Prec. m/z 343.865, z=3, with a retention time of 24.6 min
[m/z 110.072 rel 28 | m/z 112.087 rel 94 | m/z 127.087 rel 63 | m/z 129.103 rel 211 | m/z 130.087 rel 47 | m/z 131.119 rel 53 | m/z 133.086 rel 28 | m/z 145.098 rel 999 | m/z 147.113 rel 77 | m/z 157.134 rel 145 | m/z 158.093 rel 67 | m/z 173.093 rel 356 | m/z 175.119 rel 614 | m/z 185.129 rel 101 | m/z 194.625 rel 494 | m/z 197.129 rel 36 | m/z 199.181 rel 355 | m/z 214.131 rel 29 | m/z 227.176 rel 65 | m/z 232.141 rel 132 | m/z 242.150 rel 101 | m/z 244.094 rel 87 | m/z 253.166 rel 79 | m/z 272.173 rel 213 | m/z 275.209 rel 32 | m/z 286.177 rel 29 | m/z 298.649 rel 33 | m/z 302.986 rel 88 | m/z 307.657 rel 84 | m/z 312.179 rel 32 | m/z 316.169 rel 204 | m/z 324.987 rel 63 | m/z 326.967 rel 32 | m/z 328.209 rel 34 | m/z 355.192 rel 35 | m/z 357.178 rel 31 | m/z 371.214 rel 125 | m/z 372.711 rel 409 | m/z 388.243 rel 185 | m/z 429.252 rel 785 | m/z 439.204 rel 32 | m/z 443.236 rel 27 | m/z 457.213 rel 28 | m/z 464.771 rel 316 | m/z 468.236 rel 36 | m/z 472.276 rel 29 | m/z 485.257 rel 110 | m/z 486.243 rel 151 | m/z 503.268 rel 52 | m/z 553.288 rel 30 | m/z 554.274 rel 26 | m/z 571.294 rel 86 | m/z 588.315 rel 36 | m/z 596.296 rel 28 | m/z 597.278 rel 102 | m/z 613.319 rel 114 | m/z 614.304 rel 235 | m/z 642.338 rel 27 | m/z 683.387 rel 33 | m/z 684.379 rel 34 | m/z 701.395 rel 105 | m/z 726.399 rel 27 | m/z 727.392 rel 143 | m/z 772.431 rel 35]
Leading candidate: TALLQDGRR
Estimated confidence: 99%
Mods: none | Monoisotopic mass: 1028.5727 Da | Bonds covered: 7 of 8 | Species: Homo sapiens | Measured neutral mass: 1028.573 Da
Labelled peaks: 175.119 -> y1, 388.243 -> y3, 194.625 -> y3 2+, 503.268 -> y4, 316.169 -> y5 2+, 372.711 -> y6 2+, 429.252 -> y7 2+, 464.771 -> y8 2+, 173.093 -> b2, 286.177 -> b3, 158.093 -> y1-NH3, 371.214 -> y3-NH3, 485.257 -> y4-H2O, 486.243 -> y4-NH3, 613.319 -> y5-H2O, 614.304 -> y5-NH3, 307.657 -> y5-NH3 2+, 726.399 -> y6-H2O, 727.392 -> y6-NH3, 145.098 -> a2, 157.134 -> int(AL-CO), 185.129 -> int(AL), 199.181 -> int(LL-CO), 214.131 -> int(GR), 227.176 -> int(LL), 242.150 -> int(LQ), 244.094 -> int(QD), 357.178 -> int(LQD), 112.087 -> Imm-R-NH3

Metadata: Origin (species): Homo sapiens. The digesting enzyme was trypsin. Fragmentation | HCD.